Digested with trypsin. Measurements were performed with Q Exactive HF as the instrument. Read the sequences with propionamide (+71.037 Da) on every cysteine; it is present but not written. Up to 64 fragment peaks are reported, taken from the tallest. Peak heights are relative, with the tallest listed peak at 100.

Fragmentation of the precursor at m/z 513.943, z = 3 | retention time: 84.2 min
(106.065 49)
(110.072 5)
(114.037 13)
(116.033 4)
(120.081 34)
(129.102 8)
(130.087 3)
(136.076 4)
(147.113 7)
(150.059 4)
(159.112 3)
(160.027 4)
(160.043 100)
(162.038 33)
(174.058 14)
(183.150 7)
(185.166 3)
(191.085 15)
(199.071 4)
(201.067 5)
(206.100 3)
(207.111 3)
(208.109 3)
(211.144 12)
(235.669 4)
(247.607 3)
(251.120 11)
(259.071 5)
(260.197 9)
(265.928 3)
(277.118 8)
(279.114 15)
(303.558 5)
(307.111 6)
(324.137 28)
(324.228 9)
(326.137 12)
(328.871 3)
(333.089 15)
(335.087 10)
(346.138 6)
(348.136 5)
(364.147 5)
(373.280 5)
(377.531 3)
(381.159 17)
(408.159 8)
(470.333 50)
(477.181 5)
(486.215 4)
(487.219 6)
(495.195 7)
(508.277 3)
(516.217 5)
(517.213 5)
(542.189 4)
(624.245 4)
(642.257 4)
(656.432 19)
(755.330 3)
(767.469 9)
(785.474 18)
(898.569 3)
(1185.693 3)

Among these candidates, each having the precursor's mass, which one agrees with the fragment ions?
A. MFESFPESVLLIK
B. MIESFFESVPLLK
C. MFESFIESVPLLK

Option C, MFESFIESVPLLK.

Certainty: 0.99
Labelled peaks: y4+ 470.333 | F immonium 120.081 | y6+ 656.432 | y7+ 785.474 | b2+ 279.114 | a2+ 251.120 | y2+ 260.197 | int. PLL 324.228 | y7-H2O+ 767.469 | y1-H2O+ 129.102 | b3+ 408.159 | b4+ 495.195 | y1+ 147.113 | int. FES-H2O 346.138 | b4-H2O+ 477.181 | int. FES 364.147 | y3+ 373.280 | y4++ 235.669 | b5+ 642.257 | b5-H2O+ 624.245 | y8+ 898.569 | y1-NH3+ 130.087 | b6+ 755.330